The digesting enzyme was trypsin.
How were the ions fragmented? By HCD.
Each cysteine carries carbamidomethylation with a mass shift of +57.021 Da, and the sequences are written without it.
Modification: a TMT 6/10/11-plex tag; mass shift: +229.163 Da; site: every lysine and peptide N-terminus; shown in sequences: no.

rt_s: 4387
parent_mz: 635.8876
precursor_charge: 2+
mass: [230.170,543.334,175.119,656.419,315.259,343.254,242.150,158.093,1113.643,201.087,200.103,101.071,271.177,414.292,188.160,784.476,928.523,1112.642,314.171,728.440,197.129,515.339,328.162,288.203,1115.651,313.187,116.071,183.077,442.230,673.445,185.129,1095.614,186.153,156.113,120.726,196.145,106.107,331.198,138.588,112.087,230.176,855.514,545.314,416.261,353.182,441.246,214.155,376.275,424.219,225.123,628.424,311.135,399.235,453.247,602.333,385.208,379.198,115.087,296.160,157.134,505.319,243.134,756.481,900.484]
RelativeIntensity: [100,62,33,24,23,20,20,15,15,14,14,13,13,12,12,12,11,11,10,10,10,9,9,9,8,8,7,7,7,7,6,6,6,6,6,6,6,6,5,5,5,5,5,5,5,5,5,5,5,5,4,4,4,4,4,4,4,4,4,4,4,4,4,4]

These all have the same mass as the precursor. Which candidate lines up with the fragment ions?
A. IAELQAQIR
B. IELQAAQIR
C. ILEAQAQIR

Answer: A
Matching the b and y ions to the spectrum gives 11 for A, 7 for B and 8 for C.

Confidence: 99%
Fragment matches: 230.170 is cleaved tag | 543.334 is b3 | 175.119 is y1 | 656.419 is b4 | 315.259 is a1 | 343.254 is b1 | 158.093 is y1-NH3 | 101.071 is immonium Q | 271.177 is y2-NH3 | 414.292 is b2 | 784.476 is b5 | 928.523 is y8 | 314.171 is AEL internal | 728.440 is y6 | 515.339 is a3 | 328.162 is QAQ internal | 288.203 is y2 | 313.187 is LQA internal | 442.230 is AELQ internal | 112.087 is immonium R-NH3 | 855.514 is b6 | 416.261 is y3 | 441.246 is LQAQ internal | 628.424 is a4 | 399.235 is y3-NH3 | 296.160 is AEL-H2O internal | 756.481 is a5